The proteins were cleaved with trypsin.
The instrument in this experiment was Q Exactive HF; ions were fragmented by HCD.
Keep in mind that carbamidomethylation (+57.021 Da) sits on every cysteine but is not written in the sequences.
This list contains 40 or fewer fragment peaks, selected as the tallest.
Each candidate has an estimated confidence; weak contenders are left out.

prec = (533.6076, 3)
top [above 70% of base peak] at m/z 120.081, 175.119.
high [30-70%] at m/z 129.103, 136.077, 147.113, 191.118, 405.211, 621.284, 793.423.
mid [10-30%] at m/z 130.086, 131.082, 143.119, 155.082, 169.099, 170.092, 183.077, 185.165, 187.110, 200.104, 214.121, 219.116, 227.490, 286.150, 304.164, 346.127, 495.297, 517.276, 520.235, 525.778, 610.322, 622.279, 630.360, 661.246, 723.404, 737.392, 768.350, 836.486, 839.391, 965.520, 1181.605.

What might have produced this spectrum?
AQAFSEELLN(deam)GYKK
Confidence: near certain, 99%

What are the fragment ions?
120.081: immonium F
129.103: y1-H2O
130.086: y1-NH3
136.077: immonium Y
147.113: y1
183.077: b2-NH3
200.104: b2
346.127: internal SEE
495.297: y4
610.322: y5
723.404: y6
836.486: y7
965.520: y8
1181.605: y10

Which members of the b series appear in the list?
b2.